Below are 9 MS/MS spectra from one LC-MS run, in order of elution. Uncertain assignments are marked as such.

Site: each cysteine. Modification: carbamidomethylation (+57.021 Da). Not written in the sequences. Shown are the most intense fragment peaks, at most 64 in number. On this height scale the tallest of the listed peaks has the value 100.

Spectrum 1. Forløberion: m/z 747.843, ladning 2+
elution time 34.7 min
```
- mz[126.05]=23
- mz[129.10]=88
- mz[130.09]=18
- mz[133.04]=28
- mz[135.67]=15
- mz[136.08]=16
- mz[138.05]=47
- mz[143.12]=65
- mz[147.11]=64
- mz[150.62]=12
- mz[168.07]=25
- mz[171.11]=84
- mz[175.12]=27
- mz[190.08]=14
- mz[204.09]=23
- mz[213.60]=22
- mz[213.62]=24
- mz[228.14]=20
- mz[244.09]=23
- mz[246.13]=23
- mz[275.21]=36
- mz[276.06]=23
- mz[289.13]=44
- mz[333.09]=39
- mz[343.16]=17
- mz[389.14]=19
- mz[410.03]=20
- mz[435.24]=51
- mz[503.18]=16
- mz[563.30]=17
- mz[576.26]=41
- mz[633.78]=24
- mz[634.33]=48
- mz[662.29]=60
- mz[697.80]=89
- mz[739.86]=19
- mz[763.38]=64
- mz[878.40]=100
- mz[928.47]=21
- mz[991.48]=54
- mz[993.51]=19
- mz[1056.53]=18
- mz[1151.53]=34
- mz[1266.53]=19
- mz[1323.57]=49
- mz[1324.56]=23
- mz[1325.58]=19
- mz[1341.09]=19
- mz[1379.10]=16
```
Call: VAGDCLDEAQCKK at M+1
Confidence in the match: 99%
Modifications: only the fixed ones; Theoretical neutral mass: 1492.6650 Da
Annotated peaks:
y1	147.11
y2	275.21
y3	435.24
y4	563.30
y5	634.33
y6	763.38
y7	878.40
y8	991.48
y9	1151.53
y9 2+	576.26
y10	1266.53
y10 2+	633.78
y11	1323.57
y11 2+	662.29
y12 2+	697.80
b2	171.11
b3	228.14
b4	343.16
y1-H2O	129.10
y1-NH3	130.09
a2	143.12
int(AGD)	244.09
int(DC)	276.06
int(CK)	289.13
int(GDC)	333.09
Imm-C(cam)	133.04

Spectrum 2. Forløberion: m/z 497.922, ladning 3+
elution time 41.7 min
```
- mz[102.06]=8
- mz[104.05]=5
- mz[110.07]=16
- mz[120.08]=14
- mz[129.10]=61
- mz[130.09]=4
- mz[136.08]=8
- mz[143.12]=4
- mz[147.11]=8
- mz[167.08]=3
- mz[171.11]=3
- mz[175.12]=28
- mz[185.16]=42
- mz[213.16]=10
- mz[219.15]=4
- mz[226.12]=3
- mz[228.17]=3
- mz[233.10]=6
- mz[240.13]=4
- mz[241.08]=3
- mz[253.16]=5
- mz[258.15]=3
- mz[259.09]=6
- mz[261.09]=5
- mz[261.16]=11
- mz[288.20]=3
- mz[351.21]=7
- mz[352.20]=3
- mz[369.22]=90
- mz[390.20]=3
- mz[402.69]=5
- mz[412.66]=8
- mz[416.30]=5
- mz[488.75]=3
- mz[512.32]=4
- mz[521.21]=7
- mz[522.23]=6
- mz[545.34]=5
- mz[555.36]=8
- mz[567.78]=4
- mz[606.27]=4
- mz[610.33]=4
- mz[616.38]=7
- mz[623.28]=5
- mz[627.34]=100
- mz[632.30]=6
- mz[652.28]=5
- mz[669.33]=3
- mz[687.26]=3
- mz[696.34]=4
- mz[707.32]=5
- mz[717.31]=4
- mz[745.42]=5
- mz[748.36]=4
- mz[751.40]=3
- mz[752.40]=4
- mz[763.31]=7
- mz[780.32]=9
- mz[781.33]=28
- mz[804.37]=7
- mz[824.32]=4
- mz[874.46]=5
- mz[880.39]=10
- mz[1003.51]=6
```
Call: VKEMEEEAEKIR at M+1
Confidence in the match: 90%
Modifications: none; Theoretical neutral mass: 1489.7446 Da
Annotated peaks:
y1	175.12
y2	288.20
y3	416.30
y4	545.34
y5	616.38
y6	745.42
y7	874.46
y8	1003.51
y9 2+	567.78
y10 2+	632.30
y11 2+	696.34
b2	228.17
y10-H2O 2+	623.28
Imm-E	102.06
Imm-M	104.05

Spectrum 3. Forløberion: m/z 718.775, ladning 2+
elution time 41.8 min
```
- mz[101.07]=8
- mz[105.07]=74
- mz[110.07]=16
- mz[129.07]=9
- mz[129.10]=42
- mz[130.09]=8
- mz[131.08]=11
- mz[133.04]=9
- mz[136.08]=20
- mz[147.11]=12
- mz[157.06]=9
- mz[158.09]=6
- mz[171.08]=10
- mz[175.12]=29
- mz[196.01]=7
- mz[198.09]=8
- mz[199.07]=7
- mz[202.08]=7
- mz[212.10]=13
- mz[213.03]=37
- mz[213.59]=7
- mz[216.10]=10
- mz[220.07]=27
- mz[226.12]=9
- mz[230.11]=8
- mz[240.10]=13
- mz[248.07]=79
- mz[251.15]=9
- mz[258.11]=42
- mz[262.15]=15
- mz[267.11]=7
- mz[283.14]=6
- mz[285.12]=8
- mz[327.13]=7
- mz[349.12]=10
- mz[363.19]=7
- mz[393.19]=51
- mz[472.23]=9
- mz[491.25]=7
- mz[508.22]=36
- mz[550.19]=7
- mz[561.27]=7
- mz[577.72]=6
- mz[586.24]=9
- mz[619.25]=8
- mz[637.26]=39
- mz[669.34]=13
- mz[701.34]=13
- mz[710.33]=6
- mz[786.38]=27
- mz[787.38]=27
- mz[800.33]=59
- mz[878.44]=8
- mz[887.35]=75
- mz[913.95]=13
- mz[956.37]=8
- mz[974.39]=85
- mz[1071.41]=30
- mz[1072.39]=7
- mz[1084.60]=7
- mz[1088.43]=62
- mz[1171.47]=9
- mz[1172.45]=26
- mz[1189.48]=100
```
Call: SCTNSSYEDMSR
Confidence in the match: 99%
Modifications: only the fixed ones; Theoretical neutral mass: 1435.5344 Da; Peptide ends: one end was not made by the enzyme
Annotated peaks:
y1	175.12
y2	262.15
y3	393.19
y4	508.22
y5	637.26
y6	800.33
y7	887.35
y8	974.39
y9	1088.43
y10	1189.48
b2	248.07
b3	349.12
b5	550.19
y1-NH3	158.09
y5-H2O	619.25
y8-H2O	956.37
y9-NH3	1071.41
y10-H2O	1171.47
y10-NH3	1172.45
y10-H2O 2+	586.24
a2	220.07
int(TN-H2O)	198.09
int(NS)	202.08
int(TN)	216.10
Imm-C(cam)	133.04
Imm-Y	136.08

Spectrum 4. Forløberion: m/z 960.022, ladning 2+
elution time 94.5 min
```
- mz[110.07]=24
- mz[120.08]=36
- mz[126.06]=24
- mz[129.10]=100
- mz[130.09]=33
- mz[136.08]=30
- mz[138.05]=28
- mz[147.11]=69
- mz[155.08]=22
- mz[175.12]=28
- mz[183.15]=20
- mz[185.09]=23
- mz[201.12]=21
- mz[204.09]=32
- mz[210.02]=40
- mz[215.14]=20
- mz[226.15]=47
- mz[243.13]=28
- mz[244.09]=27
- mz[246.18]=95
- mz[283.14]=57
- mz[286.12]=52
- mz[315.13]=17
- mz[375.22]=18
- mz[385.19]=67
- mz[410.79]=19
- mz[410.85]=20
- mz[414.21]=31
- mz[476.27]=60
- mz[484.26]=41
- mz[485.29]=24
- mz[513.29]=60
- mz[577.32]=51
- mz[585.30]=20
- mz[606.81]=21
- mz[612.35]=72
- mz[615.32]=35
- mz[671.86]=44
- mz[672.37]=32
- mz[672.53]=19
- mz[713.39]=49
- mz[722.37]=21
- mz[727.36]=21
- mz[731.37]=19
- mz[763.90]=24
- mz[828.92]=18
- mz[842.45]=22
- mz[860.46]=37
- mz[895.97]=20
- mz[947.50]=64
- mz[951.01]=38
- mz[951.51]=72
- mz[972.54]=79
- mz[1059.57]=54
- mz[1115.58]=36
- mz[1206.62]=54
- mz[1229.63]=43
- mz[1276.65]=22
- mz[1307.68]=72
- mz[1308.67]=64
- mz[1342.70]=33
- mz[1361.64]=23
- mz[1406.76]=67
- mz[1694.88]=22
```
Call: KPGMVVTFSPANITTEVK
Confidence in the match: 99%
Modifications: none; Theoretical neutral mass: 1918.0234 Da; Peptide ends: one end was not made by the enzyme
Annotated peaks:
y1	147.11
y2	246.18
y3	375.22
y4	476.27
y5	577.32
y9	972.54
y10	1059.57
y11	1206.62
y12	1307.68
y13	1406.76
y17 2+	895.97
b2	226.15
b4	414.21
b5	513.29
b6	612.35
b7	713.39
b8	860.46
b9	947.50
b11	1115.58
b12	1229.63
b12 2+	615.32
b13	1342.70
b13 2+	671.86
b14 2+	722.37
y1-H2O	129.10
y1-NH3	130.09
b8-H2O	842.45
b12-NH3 2+	606.81
b15-H2O 2+	763.90
b16-NH3 2+	828.92
a5	485.29
prec-H2O 2+	951.01
prec-NH3 2+	951.51
int(PG)	155.08
int(SP)	185.09
int(VT)	201.12
int(IT)	215.14
int(PAN)	283.14
int(PGM)	286.12
int(PGMV)	385.19
int(PGMVV)	484.26
Imm-F	120.08

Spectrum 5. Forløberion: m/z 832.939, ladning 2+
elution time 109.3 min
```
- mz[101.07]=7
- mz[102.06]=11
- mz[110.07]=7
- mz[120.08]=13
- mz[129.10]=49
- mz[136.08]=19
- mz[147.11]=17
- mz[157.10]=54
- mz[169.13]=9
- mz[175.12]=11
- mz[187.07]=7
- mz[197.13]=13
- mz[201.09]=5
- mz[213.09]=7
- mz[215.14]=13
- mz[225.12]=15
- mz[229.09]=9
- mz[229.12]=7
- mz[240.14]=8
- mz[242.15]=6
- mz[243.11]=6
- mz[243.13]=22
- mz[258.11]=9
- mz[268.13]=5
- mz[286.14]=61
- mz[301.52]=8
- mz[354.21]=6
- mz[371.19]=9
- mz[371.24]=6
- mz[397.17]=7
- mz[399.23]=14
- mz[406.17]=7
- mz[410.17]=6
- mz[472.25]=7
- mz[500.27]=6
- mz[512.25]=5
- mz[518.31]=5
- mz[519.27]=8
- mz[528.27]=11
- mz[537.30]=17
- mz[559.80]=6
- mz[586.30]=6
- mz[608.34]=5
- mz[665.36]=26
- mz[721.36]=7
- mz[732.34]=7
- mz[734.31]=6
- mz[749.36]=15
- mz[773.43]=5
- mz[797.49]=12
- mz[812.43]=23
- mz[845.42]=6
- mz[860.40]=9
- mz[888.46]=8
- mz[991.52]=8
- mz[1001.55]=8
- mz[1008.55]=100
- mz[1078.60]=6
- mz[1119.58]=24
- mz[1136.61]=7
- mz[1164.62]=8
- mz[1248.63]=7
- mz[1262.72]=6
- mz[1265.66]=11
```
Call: GVELEQPVFGANYIK at M+1
Confidence in the match: 99%
Modifications: none; Theoretical neutral mass: 1662.8617 Da
Annotated peaks:
y1	147.11
y4	537.30
y5	608.34
y6	665.36
y7	812.43
y9	1008.55
y10	1136.61
y11	1265.66
b2	157.10
b3	286.14
b4	399.23
b5	528.27
y9-NH3	991.52
y10-NH3	1119.58
y11-NH3	1248.63
b3-H2O	268.13
a2	129.10
a5	500.27
int(PV-CO)	169.13
int(PV)	197.13
int(EL-CO)	215.14
int(EL-H2O)	225.12
int(VE)	229.12
int(GAN)	243.11
int(EL)	243.13
int(EQ)	258.11
int(LEQ)	371.19
int(GANY)	406.17
int(QPVF)	472.25
int(PVFGAN)	586.30
Imm-Q	101.07
Imm-E	102.06
Imm-F	120.08
Imm-Y	136.08

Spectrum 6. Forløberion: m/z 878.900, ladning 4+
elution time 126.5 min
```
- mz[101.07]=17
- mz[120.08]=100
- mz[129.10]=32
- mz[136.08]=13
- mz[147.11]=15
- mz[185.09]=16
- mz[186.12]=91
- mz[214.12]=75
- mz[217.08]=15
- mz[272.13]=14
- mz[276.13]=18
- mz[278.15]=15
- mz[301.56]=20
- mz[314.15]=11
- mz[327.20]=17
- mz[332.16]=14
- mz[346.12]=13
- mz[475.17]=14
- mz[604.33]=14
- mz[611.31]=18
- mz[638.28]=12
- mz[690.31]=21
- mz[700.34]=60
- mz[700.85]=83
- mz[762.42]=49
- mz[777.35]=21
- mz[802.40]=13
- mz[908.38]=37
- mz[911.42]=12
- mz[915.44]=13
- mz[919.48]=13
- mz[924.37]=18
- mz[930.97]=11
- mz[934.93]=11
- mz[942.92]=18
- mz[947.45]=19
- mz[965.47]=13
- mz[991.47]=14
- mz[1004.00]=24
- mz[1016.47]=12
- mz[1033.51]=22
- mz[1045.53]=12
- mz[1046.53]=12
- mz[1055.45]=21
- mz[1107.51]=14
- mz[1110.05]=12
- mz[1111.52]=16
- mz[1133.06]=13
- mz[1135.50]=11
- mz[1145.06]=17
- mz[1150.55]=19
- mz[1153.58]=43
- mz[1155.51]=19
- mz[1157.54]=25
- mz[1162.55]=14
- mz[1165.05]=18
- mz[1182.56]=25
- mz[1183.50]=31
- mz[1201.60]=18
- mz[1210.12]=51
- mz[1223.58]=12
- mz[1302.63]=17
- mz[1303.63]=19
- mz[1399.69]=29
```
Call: FRCPESMFQP[Oxidation]SFLGMESAGIHETTYNSIMK at M+1
Confidence in the match: 75%
Other possibilities: FRCPESMFQPSFLGM[Oxidation]ESAGIHETTYNSIMK at M+1 [10%]
The site of the modification is ambiguous.
Annotated peaks (first sequence):
y1	147.11
y2	278.15
y10	1223.58
y17 2+	934.93
y18 2+	991.47
y21 2+	1165.05
y23 2+	1302.63
b5	690.31
b7	908.38
b8	1055.45
b9	1183.50
y1-H2O	129.10
b4-H2O 2+	272.13
a9	1155.51
int(SIM)	332.16
Imm-Q	101.07
Imm-F	120.08
Imm-Y	136.08

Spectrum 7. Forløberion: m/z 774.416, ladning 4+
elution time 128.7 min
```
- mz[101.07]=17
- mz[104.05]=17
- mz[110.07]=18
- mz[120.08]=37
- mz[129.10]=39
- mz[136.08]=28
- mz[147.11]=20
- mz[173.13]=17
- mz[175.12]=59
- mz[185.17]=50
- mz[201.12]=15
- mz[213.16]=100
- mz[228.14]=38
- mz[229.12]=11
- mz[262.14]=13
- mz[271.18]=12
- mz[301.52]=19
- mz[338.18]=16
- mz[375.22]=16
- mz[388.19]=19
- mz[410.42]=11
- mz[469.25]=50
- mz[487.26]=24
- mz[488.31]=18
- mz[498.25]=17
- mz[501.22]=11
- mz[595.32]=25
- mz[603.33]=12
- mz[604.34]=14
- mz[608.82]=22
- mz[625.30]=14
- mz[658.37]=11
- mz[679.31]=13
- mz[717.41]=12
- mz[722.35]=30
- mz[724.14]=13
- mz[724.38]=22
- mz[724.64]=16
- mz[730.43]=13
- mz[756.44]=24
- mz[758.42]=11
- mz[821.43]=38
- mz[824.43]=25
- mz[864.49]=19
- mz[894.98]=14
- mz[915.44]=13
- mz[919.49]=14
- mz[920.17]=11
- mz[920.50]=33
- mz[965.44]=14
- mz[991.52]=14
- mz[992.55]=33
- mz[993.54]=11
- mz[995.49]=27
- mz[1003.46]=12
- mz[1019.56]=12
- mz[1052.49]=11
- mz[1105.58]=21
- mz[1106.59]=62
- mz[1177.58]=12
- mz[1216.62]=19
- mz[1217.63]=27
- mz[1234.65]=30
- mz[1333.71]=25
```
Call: SIHAESPGEGIVKAAAEVGASLVVVGTRGM[Oxidation]GK at M+1
Confidence in the match: 90%
Modifications: oxidation on M30; Theoretical neutral mass: 3092.6288 Da
Annotated peaks:
y1	147.11
y8	821.43
y9	920.50
y10	1019.56
y19 2+	894.98
y29 3+	919.49
y30 4+	724.14
b2	201.12
b3	338.18
b6	625.30
b7	722.35
b10	965.44
b12	1177.58
b15 2+	724.38
b17 2+	824.43
b24 3+	758.42
y1-H2O	129.10
a2	173.13
int(VGA)	228.14
int(KAA)	271.18
Imm-M	104.05
Imm-H	110.07

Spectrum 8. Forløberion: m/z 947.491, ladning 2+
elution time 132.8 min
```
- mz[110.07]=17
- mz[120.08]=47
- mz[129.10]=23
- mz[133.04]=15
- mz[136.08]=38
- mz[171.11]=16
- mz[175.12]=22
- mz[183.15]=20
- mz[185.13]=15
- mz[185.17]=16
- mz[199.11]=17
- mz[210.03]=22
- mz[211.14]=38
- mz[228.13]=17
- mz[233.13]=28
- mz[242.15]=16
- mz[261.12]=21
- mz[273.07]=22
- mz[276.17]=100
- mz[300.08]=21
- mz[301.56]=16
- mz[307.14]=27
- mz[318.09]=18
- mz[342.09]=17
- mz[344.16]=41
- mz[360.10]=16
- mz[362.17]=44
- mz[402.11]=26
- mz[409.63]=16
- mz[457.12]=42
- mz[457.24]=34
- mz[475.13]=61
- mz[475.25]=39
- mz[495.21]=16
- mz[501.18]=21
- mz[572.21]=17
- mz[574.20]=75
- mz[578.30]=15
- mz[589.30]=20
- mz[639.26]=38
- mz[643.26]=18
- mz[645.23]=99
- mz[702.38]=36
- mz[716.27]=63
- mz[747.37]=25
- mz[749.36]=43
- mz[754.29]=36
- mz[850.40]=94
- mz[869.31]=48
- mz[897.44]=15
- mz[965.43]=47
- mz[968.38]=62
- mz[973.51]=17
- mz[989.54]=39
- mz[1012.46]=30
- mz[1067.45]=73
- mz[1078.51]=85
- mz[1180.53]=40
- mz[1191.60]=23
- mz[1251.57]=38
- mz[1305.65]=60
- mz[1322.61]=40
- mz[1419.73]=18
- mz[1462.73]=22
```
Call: LPYTINIIDTPGFGDTR at M+1
Confidence in the match: 35%
Other possibilities: IPYTLNIIDTPGFGDTR at M+1 [30%]; IPYTINIIDTPGFGDTR at M+1 [30%]
The I/L forms fit the peaks equally well.
Annotated peaks (first sequence):
y1	175.12
y2	276.17
y7	749.36
y8	850.40
y9	965.43
y10	1078.51
y11	1191.60
y12	1305.65
b2	211.14
b4	475.25
b6	702.38
b4-H2O	457.24
a2	183.15
int(PYT-H2O)	344.16
int(PYT)	362.17
int(PYTIN)	589.30
Imm-F	120.08
Imm-Y	136.08

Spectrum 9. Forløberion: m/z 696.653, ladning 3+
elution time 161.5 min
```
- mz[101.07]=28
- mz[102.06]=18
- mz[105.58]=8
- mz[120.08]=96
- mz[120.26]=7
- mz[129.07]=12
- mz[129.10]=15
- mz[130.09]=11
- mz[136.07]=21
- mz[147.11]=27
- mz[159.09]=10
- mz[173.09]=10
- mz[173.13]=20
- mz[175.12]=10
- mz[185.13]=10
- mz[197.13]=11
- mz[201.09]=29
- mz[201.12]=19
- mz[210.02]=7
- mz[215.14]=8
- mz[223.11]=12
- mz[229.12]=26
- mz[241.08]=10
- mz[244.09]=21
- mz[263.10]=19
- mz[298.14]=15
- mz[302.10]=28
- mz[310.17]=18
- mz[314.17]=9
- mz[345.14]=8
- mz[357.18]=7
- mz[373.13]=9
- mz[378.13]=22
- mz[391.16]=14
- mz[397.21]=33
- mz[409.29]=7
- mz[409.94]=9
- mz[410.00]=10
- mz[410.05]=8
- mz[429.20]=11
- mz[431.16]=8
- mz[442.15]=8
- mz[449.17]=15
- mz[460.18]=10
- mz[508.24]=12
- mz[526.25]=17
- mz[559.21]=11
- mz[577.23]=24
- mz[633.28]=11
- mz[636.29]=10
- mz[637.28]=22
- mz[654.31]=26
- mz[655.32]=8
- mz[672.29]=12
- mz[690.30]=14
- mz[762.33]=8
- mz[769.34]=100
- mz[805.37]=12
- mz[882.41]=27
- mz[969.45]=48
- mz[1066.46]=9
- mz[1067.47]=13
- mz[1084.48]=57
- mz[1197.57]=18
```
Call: GAFDDAIAELDSLDQESYK at M+1
Confidence in the match: 99%
Modifications: none; Theoretical neutral mass: 2085.9379 Da
Annotated peaks:
y1	147.11
y2	310.17
y3	397.21
y4	526.25
y5	654.31
y6	769.34
y7	882.41
y8	969.45
y9	1084.48
y10	1197.57
b2	129.07
b4	391.16
b6	577.23
b7	690.30
y1-H2O	129.10
y1-NH3	130.09
y4-H2O	508.24
y5-H2O	636.29
y5-NH3	637.28
y9-H2O	1066.46
y9-NH3	1067.47
b6-H2O	559.21
b7-H2O	672.29
a2	101.07
int(AE-CO)	173.09
int(SL-CO)	173.13
int(AI)	185.13
int(AE)	201.09
int(SL)	201.12
int(LD)	229.12
int(DQ)	244.09
int(FD)	263.10
int(DDA)	302.10
int(IAE)	314.17
int(QES)	345.14
int(LDQ)	357.18
int(DQE)	373.13
int(FDD)	378.13
int(AELD)	429.20
int(AFDD)	449.17
Imm-E	102.06
Imm-F	120.08
Imm-Y	136.07

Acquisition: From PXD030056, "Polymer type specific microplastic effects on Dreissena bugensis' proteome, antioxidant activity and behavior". organism=Dreissena rostriformis bugensis. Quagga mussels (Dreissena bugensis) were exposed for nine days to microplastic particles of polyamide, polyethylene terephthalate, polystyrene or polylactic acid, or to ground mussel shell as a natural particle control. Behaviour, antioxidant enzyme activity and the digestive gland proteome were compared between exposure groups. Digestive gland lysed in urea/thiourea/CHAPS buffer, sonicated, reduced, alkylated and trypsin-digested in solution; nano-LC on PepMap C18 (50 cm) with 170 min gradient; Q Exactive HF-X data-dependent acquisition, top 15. Sample conditions: material: digestive gland. Digestion enzyme: trypsin. Mass spectrometer: Q Exactive HF-X.